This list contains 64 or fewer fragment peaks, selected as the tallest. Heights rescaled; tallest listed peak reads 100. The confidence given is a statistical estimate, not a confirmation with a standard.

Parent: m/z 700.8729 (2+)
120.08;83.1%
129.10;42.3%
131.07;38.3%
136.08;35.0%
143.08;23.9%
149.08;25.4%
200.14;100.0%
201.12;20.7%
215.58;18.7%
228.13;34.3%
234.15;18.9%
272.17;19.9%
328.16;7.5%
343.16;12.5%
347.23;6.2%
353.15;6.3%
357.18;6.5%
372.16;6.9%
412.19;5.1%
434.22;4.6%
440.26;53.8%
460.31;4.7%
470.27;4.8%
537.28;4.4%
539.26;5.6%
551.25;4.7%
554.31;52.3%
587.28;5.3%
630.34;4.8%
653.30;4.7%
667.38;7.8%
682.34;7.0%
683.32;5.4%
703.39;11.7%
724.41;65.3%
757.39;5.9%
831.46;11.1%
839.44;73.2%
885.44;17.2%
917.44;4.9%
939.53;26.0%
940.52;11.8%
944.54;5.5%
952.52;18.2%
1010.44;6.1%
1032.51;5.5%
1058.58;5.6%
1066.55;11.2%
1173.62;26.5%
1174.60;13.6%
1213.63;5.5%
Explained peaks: 234.15 is y2 | 347.23 is y3 | 460.31 is y4 | 703.39 is y6 | 831.46 is y7 | 944.54 is y8 | 1058.58 is y9 | 1173.62 is y10 | 228.13 is b2 | 343.16 is b3 | 129.10 is y1-H2O | 200.14 is a2 | 357.18 is int. NEL
Rank 1: NIDNLQNELLSK (99%)
Modifications: none; Molecular formula: C59H101N17O22; Precursor error: +0.4 ppm; Share of listed intensity explained: 28%; Source protein: Regulator of chromosome condensation-PP1-interacting protein (PF3D7_0919900, Q8I2V4); Position in protein: 2582-2593; Protein's organism: Plasmodium falciparum; Order not shown by the fragments: N1-I2, N7-E8, S11-K12

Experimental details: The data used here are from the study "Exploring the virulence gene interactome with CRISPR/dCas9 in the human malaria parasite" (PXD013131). Organism of origin: Plasmodium falciparum 3D7. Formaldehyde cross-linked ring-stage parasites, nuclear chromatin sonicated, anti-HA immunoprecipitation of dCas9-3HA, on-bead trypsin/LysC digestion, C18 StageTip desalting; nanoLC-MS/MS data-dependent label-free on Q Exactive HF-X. Recorded for this sample: strain: 3D7. The peptides come from proteins digested with trypsin. Recorded with HCD fragmentation (instrument: Q Exactive HF-X).